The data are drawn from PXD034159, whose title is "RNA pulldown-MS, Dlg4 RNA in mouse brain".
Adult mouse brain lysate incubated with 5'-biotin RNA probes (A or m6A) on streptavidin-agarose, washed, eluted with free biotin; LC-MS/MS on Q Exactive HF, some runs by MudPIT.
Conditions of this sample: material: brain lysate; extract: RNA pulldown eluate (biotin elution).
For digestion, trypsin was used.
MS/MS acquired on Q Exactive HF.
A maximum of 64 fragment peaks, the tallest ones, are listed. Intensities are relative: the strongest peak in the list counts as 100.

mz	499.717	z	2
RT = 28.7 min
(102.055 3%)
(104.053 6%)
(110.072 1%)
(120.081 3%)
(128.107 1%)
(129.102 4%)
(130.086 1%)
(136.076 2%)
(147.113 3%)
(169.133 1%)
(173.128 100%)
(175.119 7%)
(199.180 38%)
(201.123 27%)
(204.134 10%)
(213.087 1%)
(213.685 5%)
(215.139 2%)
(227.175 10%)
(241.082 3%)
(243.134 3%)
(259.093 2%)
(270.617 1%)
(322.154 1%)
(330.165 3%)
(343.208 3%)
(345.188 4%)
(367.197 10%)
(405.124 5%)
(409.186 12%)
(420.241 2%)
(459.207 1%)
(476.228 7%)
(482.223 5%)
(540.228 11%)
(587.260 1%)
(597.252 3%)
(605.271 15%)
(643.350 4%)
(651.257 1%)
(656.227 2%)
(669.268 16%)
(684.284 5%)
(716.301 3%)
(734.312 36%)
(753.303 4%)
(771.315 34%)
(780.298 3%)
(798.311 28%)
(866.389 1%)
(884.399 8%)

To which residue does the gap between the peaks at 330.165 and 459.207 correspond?
Gap 129.042: glutamate (E), residue mass 129.043.

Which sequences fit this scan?
SLEEMSM[+15.9949]R
Conf.: 0.99

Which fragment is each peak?
immonium E = 102.055; immonium M = 104.053; a2 = 173.128; y1 = 175.119; b2 = 201.123; internal LE-CO = 215.139; internal EE-H2O = 241.082; internal LE = 243.134; internal EE = 259.093; y4 2+ = 270.617; y2 = 322.154; b3 = 330.165; y3-CH4SO = 345.188; y3 = 409.186; b4 = 459.207; y4-CH4SO = 476.228; y4 = 540.228; y5-CH4SO = 605.271; y5-H2O = 651.257; y5 = 669.268; y6-CH4SO = 734.312; y6-H2O = 780.298; y6 = 798.311

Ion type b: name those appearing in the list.
b2, b3 and b4.